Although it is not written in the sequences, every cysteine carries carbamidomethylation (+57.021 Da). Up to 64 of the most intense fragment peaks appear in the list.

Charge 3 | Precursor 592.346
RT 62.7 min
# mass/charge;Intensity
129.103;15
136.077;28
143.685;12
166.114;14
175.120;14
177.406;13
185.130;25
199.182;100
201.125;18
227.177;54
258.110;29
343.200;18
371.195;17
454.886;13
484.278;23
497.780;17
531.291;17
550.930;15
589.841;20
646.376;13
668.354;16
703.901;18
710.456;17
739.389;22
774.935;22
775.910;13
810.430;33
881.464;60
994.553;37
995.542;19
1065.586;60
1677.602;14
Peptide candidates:
* LLAADLLALAAAHASPTR (0.99)
Monoisotopic mass: 1774.0101 Da | Matched intensity: 76% | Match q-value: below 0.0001 | Protein match: U5 small nuclear ribonucleoprotein 200 kDa helicase (LOC113505650, A0A7E5WTU0) | Order taken from the database: A14-T17
Annotation: a(2) 199.182, y(9) 881.464, y(11) 1065.586, b(2) 227.177, y(10) 994.553, y(8) 810.430, AAD internal 258.110, LA internal 185.130, b(5) 484.278, y(7) 739.389, y(16)++ 774.935, y(12)++ 589.841, y(14)++ 703.901, LAAD internal 371.195, y(5) 531.291, y(10)++ 497.780, b(7) 710.456, y(6) 668.354, y(1) 175.120, y(13)++ 646.376

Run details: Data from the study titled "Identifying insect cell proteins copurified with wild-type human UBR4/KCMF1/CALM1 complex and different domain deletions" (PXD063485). Sample organism: Trichoplusia ni. The sample: strain: High Five cells; material: purified recombinant human UBR4/KCMF1/CALM1 complex with copurified insect proteins; extract: HisTrap affinity and size-exclusion purification. Digestion enzyme: trypsin. Instrument: Orbitrap Exploris 480, HCD.